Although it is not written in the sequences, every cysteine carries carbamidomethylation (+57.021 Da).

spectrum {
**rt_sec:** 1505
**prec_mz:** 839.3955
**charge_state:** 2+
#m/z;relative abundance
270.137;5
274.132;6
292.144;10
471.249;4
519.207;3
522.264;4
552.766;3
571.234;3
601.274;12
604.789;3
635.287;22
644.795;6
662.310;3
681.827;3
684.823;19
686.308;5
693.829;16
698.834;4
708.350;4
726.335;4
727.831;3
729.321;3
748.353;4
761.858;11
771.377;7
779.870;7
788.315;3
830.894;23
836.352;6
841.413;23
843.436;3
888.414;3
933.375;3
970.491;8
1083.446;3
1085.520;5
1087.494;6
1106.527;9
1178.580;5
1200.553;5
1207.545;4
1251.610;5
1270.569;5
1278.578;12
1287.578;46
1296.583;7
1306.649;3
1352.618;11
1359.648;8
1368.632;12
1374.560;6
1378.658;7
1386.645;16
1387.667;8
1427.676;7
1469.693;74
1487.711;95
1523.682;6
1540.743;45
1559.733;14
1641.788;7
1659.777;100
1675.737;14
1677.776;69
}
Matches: {"YVTVHELQDDSVTAT": 0.99}
PTMs: none
Molecular formula: C72H112N18O28
Mass error: -7.7 ppm
Measured neutral mass: 1676.776 Da
Specificity: one end was not made by the enzyme
Ions assigned: [(635.287, "b11-18^2+"), (684.823, "b12-18^2+"), (693.829, "b12^2+"), (779.870, "b14^2+"), (830.894, "precursor-17^2+"), (836.352, "y8"), (970.491, "b8"), (1085.520, "b9"), (1200.553, "b10"), (1270.569, "b11-17"), (1287.578, "b11"), (1296.583, "y12-18"), (1368.632, "b12-18"), (1386.645, "b12"), (1469.693, "b13-18"), (1487.711, "b13"), (1540.743, "b14-18")]

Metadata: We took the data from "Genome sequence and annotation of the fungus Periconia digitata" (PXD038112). The sample material stems from Periconia digitata. Recorded for this sample: strain: Y3 (CNCM I-4278); material: mycelium. Peptides were generated by digestion with trypsin. Instrument used: timsTOF Pro.